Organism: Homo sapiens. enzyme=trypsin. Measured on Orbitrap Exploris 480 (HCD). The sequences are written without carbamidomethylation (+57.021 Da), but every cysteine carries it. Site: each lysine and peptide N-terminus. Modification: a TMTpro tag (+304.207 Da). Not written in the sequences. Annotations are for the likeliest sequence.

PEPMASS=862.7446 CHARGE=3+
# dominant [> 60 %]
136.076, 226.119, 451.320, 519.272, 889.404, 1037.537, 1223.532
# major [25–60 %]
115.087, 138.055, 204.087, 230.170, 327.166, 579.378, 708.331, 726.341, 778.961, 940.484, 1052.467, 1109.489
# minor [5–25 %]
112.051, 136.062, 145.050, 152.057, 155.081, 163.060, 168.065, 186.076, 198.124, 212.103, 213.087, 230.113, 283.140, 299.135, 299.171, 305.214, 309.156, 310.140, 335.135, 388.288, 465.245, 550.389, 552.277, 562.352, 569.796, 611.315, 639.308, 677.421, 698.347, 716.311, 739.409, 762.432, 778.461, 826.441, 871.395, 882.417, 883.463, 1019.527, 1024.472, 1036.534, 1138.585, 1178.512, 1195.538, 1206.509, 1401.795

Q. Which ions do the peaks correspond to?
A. 451.320: y1 +K | 579.378: y2 +Q | 739.409: y3 +C | 826.441: y4 +S | 883.463: y5 +G | 940.484: y6 +G | 1037.537: y7 +P | 519.272: y7^2 | 1138.585: y8 +T | 569.796: y8^2 | 465.245: b1 +C | 552.277: b2 +S | 639.308: b3 +S | 726.341: b4 +S | 889.404: b5 +Y | 1052.467: b6 +Y | 1109.489: b7 +G | 1223.532: b8 +N | 562.352: y2-17 | 1019.527: y7-18 | 708.331: b4-18 | 871.395: b5-18 | 1206.509: b8-17 | 611.315: a3 | 698.347: a4 | 1024.472: a6 | 1195.538: a8 | 155.081: int. PG | 198.124: int. PQ-28 | 212.103: int. NP | 226.119: int. PQ | 230.113: int. QT | 299.135: int. PGGS | 309.156: int. PQT-18 | 327.166: int. PQT | 335.135: int. YGN | 136.076: Imm-Y | 305.214: tag ion

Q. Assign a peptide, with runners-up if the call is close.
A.
1. CSSSYYGNPQTPGGSCQK 99%